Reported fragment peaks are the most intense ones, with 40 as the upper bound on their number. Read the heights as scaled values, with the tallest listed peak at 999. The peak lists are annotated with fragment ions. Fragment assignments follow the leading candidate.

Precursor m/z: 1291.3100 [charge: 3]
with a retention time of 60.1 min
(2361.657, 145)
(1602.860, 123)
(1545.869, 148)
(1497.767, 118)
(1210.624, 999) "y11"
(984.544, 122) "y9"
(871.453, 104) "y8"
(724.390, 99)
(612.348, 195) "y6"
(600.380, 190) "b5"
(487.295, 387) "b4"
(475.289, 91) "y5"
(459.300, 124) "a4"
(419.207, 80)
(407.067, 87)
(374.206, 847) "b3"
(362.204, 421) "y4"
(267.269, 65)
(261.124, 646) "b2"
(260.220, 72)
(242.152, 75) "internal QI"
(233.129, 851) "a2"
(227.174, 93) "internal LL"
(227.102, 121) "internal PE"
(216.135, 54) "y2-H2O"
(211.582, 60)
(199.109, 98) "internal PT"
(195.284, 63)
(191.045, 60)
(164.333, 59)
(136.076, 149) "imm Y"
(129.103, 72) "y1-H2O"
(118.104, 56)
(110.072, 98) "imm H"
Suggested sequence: PYLLISTQIRMEVGPTMVGDEQSDPELMQHLGASK selected as M+1
Match probability: 85%
Other contenders: PYLLISTQ[Deamidated]IRMEVGPTMVGDEQSDPELMQHLGASK 5%
Calculated monoisotopic mass: 3869.9002 Da; Matched intensity: 82%; Backbone bonds with an ion: 10 of 34; Protein: GTP cyclohydrolase 1 feedback regulatory protein (GCHFR, P30047); Position in protein: 2-36; Organism: Homo sapiens; Neutral mass: 3870.908 Da (M+1 peak)

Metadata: Organism(s): Homo sapiens. Digest: trypsin. Precursor fragmentation: HCD.